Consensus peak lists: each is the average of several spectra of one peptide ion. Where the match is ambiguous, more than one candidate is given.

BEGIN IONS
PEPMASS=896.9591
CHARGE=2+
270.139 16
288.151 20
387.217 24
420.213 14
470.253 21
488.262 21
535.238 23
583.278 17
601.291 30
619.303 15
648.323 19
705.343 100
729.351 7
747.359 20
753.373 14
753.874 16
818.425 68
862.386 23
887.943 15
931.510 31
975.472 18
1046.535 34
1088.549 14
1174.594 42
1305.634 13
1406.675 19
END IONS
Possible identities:
* TSVVTMQDILGLDSSAR, probability 99%
Elemental formula: C74H129N21O28S | Bonds covered: 11 of 16 | Residues whose order the peaks leave open: T1-V3, S14-R17
Assigned peaks: 420.213 (y4), 535.238 (y5), 648.323 (y6), 705.343 (y7), 818.425 (y8), 931.510 (y9), 1046.535 (y10), 1174.594 (y11), 1305.634 (y12), 1406.675 (y13), 753.373 (y14++), 288.151 (b3), 387.217 (b4), 488.262 (b5), 619.303 (b6), 747.359 (b7), 862.386 (b8), 975.472 (b9), 1088.549 (b10), 270.139 (b3-H2O), 470.253 (b5-H2O), 601.291 (b6-H2O), 729.351 (b7-H2O), 887.943 (p-H2O++), 753.874 (y14++ M+1)

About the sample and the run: This one is from Zea mays. How were the ions fragmented? By CID.